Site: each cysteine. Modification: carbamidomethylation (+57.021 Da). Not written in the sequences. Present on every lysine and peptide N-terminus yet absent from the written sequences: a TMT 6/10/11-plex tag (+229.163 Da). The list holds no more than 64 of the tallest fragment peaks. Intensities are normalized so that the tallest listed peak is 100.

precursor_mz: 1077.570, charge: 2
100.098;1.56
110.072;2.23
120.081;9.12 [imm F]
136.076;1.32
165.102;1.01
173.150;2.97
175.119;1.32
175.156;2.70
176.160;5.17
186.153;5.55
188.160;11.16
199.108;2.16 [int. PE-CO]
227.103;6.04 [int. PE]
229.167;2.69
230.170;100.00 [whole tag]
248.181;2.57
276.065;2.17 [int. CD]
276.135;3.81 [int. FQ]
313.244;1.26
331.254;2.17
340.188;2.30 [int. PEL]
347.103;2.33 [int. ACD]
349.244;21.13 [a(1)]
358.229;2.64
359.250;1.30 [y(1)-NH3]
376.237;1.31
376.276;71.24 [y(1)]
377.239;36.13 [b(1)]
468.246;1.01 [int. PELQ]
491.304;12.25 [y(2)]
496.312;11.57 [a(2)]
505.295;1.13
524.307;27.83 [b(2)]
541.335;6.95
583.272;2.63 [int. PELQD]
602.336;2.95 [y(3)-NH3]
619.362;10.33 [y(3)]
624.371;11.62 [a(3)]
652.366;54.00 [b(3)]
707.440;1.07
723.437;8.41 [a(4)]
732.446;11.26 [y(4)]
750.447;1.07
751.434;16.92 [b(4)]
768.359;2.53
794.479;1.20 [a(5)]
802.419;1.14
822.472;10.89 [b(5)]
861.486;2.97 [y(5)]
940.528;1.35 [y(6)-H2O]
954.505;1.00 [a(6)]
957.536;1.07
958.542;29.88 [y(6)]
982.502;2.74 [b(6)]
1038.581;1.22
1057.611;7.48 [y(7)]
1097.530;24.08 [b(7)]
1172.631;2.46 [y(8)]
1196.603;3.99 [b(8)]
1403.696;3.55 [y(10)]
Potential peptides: {"FFQVACDVPELQDK": "secure, 99%"}
Molecular formula: C92[13C]8H154N20[15N]2O28S; Theoretical neutral mass: 2153.1233 Da; Bond coverage: 13 of 13; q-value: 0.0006; Precursor neutral mass: 2153.125 Da

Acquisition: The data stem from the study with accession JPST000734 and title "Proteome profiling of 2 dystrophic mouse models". Species of origin: Mus musculus. Conditions of this sample: strain: C57BL/6 background; material: tibialis anterior muscle; health: mixed: healthy and Duchenne muscular dystrophy models; time: 80 weeks of age; multiplexed genotypes: wild type, mdx, mdx52 (3 mice each); fraction: IEF fraction 23. The sample was digested using trypsin. The mass spectrometer used was Q Exactive, with HCD as the fragmentation method.